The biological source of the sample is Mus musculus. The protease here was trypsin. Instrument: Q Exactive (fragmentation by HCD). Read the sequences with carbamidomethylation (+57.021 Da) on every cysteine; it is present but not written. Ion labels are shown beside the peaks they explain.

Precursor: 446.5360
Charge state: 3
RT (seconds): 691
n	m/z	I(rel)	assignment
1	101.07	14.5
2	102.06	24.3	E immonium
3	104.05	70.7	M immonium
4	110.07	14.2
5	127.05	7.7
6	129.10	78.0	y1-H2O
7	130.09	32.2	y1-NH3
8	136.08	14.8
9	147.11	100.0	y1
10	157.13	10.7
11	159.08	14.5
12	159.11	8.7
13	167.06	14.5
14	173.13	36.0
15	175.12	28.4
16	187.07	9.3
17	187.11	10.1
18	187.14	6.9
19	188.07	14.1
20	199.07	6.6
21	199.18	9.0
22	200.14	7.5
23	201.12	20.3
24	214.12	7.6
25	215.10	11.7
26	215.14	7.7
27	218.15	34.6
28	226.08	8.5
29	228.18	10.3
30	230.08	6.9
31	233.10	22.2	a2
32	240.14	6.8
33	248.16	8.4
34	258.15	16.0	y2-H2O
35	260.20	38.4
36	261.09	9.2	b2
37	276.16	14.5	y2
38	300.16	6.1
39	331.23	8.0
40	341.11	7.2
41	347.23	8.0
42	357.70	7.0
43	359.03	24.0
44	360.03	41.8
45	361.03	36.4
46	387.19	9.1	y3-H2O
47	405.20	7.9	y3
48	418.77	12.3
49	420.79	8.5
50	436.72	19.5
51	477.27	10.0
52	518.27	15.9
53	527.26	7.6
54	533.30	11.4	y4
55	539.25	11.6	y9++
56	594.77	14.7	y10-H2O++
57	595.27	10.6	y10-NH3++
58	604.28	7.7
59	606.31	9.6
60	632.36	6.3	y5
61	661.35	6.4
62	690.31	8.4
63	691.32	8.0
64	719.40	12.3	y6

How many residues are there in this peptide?
Peptide length = 11 residues.

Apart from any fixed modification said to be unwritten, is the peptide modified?
Nope.

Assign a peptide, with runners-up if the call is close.
1. MENDESVKEEK [99%]

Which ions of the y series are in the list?
y1, y2, y3, y4, y5, y6 and y9.

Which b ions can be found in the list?
b2.

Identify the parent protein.
Myelin expression factor 2 (Myef2, Q8C854), residues 45 to 55.